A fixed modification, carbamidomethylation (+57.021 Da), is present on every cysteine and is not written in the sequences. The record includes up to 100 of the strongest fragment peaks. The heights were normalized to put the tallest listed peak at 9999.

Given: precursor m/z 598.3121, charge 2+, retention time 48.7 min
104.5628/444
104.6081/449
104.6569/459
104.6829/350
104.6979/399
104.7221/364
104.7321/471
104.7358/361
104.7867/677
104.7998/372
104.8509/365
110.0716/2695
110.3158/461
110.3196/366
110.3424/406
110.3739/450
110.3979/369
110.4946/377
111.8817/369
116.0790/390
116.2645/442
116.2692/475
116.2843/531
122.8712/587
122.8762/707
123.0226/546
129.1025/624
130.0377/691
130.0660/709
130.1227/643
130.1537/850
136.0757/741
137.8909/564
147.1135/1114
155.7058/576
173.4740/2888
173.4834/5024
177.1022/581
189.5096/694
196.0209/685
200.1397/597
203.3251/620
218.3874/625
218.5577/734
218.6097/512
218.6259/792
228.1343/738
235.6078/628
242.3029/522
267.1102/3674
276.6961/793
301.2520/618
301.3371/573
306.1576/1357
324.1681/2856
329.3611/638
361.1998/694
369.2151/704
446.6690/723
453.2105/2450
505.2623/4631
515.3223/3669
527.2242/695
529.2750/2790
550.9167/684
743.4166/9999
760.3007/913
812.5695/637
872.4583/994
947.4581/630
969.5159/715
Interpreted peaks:
ion	m/z
y1 +K	147.1135
y5	515.3223
y7 +PM	743.4166
y8 +E	872.4583
y9²⁺ +H	505.2623
b3 +SVH	324.1681
b4 +E	453.2105
y1-H2O	129.1025
b3-H2O	306.1576
internal PTGI	369.2151
Imm-H	110.0716
Likeliest peptide: SVHEPMPTGIK
Certainty: confident, 99%
Modified residues: none
Calculated monoisotopic mass: 1194.6067 Da
Share of listed intensity explained: 40%
Cleavages seen: 5 of 10
Protein match: ATP synthase subunit alpha (atpA, Q72E02)
Position in protein: 141-151
Measured neutral mass: 1194.610 Da
Residues the ladder does not order: S1-V2, P5-M6, P7-I10

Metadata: The sample under study is from Nitratidesulfovibrio vulgaris str. Hildenborough. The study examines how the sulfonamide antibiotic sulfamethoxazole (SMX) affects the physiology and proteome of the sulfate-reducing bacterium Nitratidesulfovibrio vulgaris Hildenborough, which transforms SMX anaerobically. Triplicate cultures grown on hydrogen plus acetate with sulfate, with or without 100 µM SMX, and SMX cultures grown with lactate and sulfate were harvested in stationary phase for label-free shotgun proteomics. Conditions of this sample: strain: Hildenborough DSM 644; material: whole cell pellet; treatment: no sulfamethoxazole; dose: 0 µM; medium: hydrogen, acetate, sulfate; time: day 31, late stationary phase; extract: tryptic digest of crude extract. The protein sample was treated with trypsin for digestion. Fragment spectra were generated by HCD and measured on Orbitrap Fusion.